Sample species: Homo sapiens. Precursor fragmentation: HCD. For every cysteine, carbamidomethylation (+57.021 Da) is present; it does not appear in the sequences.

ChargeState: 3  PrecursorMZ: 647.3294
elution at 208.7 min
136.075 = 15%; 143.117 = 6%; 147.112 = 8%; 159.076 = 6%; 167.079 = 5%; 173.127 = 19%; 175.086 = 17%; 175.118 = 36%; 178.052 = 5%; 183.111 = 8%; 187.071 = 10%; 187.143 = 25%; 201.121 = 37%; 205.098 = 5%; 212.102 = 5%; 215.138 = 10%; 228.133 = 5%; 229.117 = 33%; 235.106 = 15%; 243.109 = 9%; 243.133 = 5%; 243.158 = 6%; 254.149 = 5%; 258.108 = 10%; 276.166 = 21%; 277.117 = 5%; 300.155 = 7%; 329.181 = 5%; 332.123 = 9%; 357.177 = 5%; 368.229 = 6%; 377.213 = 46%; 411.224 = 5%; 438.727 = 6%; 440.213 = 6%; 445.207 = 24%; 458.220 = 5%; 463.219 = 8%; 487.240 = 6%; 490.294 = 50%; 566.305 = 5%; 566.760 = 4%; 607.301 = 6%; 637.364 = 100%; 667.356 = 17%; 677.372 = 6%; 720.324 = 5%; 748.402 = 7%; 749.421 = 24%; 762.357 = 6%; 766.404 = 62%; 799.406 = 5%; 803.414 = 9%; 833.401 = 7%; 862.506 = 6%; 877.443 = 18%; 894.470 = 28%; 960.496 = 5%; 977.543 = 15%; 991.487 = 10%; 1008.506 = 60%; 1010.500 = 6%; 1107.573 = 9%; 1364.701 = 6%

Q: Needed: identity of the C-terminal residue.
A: That is arginine (R).

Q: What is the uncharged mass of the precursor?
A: Applying (m/z − 1.00728) × 3 yields 1938.966 Da.

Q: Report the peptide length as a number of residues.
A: Residue count: 17.

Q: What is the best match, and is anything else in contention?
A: LDFSLADAVNQEFLTTR
How sure: firm

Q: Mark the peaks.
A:
mz,ion
159.08,internal AD-CO
175.12,y1+
187.07,internal AD
187.14,internal LT-CO
201.12,a2+
215.14,internal LT
229.12,b2+
235.11,internal FS
243.11,internal NQ
258.11,internal QE
276.17,y2+
277.12,internal EF
300.16,internal LAD
357.18,internal ADAV
377.21,y3+
438.73,y7-H2O++
445.21,b4-H2O+
463.22,b4+
490.29,y4+
637.36,y5+
748.40,y6-H2O+
762.36,b7+
766.40,y6+
833.40,b8+
877.44,y7-NH3+
894.47,y7+
991.49,y8-NH3+
1008.51,y8+
1107.57,y9+